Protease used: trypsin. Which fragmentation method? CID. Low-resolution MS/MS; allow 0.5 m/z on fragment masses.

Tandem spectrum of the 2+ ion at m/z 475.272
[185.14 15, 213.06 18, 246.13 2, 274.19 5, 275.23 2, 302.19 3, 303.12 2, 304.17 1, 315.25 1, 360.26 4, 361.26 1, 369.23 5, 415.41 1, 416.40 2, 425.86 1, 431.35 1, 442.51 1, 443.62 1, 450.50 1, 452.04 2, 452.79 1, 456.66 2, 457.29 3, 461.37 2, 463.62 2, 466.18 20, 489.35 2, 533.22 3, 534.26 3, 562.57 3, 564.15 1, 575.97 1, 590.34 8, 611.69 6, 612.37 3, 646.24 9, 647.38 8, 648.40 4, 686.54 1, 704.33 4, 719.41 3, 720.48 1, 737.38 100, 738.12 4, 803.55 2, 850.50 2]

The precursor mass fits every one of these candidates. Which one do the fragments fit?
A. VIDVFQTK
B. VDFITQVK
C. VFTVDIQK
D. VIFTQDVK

Candidate D. Matched b and y ions per candidate: 6 for A, 6 for B, 5 for C and 13 for D.

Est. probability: 99%
Identified fragments: y2 (246.13); y5 (590.34); y6 (737.38); y6²⁺ (369.23); b2 (213.06); b3 (360.26); b6 (704.33); y6-H2O (719.41); a2 (185.14); precursor-H2O²⁺ (466.18); y6-H2O iso1 (720.48)